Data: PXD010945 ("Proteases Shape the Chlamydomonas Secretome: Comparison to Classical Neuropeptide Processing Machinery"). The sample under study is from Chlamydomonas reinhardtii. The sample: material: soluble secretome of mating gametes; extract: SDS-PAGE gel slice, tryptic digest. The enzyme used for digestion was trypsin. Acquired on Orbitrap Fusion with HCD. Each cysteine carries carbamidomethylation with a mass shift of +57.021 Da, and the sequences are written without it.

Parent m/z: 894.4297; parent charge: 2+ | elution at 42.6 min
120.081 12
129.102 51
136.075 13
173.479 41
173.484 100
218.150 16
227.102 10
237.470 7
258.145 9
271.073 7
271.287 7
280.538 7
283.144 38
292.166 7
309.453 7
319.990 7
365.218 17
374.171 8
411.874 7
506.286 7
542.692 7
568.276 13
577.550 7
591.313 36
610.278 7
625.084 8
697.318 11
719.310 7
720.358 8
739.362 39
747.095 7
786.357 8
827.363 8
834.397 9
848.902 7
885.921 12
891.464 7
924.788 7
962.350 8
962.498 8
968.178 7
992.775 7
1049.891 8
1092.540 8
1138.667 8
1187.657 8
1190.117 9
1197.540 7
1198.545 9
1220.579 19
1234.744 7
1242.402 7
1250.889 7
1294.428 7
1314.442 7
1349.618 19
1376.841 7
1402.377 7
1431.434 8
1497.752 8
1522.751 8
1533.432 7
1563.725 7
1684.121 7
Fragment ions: y2 = 218.150, y3 = 365.218, y5 = 591.313, y6 = 720.358, y7 = 834.397, y8 = 962.498, y10 = 1220.579, y11 = 1349.618, y12 2+ = 739.362, b4 = 568.276, b5 = 697.318, b9 = 1197.540, y1-H2O = 129.102, a2 = 283.144, prec-NH3 2+ = 885.921, PEF internal = 374.171, Imm-F = 120.081, Imm-Y = 136.075, b9 isotope = 1198.545
Putative IDs:
1) FYKEEEKNEPEFAK [very high]
Modified residues: none; Monoisotopic mass: 1786.8414 Da; Precursor mass error: +1.9 ppm; Explained intensity: 43%; Observed mass: 1786.845 Da; Order not shown by the fragments: F1-Y2, P10-E11, A13-K14